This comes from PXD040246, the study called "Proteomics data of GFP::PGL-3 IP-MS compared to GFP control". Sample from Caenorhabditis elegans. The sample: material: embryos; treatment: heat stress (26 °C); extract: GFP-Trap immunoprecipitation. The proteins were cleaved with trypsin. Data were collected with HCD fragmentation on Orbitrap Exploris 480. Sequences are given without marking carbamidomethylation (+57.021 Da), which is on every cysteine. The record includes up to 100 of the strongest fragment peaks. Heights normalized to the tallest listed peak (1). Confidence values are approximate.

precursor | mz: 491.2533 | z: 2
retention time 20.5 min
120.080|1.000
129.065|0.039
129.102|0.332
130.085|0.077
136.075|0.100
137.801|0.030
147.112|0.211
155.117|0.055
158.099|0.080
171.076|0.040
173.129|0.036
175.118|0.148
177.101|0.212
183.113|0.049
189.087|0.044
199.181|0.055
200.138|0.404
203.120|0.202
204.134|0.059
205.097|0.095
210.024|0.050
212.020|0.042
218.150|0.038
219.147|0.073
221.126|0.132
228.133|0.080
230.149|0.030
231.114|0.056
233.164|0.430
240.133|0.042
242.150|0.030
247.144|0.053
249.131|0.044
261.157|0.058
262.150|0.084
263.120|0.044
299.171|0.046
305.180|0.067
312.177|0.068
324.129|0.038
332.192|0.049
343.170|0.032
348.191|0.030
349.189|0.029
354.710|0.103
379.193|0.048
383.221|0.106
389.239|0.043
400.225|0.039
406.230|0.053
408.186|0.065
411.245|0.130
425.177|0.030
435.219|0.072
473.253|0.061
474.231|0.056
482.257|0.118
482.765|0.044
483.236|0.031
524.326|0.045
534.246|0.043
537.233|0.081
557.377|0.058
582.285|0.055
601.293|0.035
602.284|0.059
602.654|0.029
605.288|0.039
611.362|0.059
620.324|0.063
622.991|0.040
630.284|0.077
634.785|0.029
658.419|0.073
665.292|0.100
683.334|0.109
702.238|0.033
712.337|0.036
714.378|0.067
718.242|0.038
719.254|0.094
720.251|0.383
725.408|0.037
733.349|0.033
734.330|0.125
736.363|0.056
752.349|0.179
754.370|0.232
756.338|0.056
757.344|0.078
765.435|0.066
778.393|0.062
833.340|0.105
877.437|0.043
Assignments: {"y1": 147.112, "y2": 261.157, "y3": 348.191, "y4": 435.219, "y5": 582.285, "y6": 683.334, "y7": 754.370, "b2": 228.133, "b3": 299.171, "b4": 400.225, "y1-H2O": 129.102, "y1-NH3": 130.085, "y7-H2O": 736.363, "a2": 200.138, "imm(F)": 120.080}
Candidates:
  NLATFSSNK [near certain]
Modified residues: none
Precursor error: -0.7 ppm
Explained intensity: 32%
Bonds covered: 7 of 8
Protein: ubiquitinyl hydrolase 1 (duo-3, U4PBM0)
Protein positions: 117-125
Taxon: Caenorhabditis elegans